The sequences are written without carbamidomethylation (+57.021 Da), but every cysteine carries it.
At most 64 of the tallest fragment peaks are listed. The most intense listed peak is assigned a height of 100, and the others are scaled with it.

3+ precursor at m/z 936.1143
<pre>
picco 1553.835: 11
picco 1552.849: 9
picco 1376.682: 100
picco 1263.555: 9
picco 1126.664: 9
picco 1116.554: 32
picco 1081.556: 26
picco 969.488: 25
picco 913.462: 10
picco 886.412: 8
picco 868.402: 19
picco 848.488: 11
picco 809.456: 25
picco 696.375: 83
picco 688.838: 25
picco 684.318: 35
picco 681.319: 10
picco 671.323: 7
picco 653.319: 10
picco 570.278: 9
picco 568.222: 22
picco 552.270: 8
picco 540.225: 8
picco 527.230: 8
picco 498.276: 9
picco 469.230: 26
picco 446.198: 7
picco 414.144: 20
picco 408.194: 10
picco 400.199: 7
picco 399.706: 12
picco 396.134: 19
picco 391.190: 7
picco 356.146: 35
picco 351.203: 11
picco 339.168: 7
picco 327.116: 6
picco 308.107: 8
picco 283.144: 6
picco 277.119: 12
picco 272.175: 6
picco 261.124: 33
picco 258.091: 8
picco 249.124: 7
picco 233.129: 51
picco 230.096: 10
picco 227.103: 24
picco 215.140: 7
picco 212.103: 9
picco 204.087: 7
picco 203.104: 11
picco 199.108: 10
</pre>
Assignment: TTPEEITNPCSSIPYFCLPTFGFK
Match confidence: 0.90
Lower-ranked matches: none found
Mods: only the fixed ones
Formula: C128H188N28O39S2
Precursor mass error: +6.4 ppm
Cleavages seen: 10 of 23
Source protein: Integrin beta-6 (Itgb6, Q9Z0T9)
Residues: 188-211
Neutral mass: 2805.321 Da
Residues whose order the peaks leave open: P3-I6, T7-N8, P9-I13, P14-Y15, P19-T20, G22-K24
Marked peaks:
- y3, 351.20
- y4, 498.28
- y6, 696.38
- y7, 809.46
- y8, 969.49
- y9, 1116.55
- y11, 1376.68
- y11²⁺, 688.84
- b2, 203.10
- b6, 671.32
- b8, 886.41
- b5-H2O, 540.23
- b6-H2O, 653.32
- b8-H2O, 868.40
- internal TP, 199.11
- internal NP, 212.10
- internal IT, 215.14
- internal PE, 227.10
- internal PC-CO, 230.10
- internal PY-CO, 233.13
- internal TF, 249.12
- internal PC, 258.09
- internal PY, 261.12
- internal FC, 308.11
- internal PEE, 356.15
- internal PYF, 408.19
- internal PEEI, 469.23
- internal PYFC, 568.22
- internal PEEIT, 570.28
- internal PEEITN, 684.32

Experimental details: The sample is from Mus musculus. EVs isolated from conditioned media of GAN-KP cells; proteins analysed by LC-MS/MS on a Q Exactive and searched against SwissProt Mus musculus. Experimental condition: strain: GAN-KP gastric cancer cells; material: extracellular vesicles from conditioned medium. Digestion of the proteins employed trypsin. These spectra were measured on Q Exactive.